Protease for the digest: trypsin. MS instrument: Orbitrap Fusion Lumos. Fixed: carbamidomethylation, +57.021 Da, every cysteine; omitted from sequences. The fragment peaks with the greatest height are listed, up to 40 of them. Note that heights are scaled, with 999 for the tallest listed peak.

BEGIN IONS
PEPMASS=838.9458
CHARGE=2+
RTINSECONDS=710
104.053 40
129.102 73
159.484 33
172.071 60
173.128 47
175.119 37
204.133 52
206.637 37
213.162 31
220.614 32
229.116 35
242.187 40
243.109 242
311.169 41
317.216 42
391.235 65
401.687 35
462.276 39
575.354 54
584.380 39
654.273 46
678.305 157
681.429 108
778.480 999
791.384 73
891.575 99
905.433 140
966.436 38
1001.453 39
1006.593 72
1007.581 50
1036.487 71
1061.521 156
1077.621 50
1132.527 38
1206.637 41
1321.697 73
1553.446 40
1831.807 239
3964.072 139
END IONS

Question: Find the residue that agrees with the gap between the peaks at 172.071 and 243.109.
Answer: It works out to 71.038, which fits alanine (A) (residue mass 71.037).

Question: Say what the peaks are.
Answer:
129.102 y1-H2O
172.071 b2
204.133 y2
229.116 internal-ID
243.109 b3
317.216 y3
391.235 internal-PPPV
575.354 internal-PPPVAI
584.380 y6
654.273 b7-NH3
681.429 y7
778.480 y8
891.575 y9
1006.593 y10
1077.621 y11
1321.697 y13

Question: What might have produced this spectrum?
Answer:
* GNAIDEADIPPPVAIGK | 99%

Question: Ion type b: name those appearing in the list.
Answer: b2 and b3.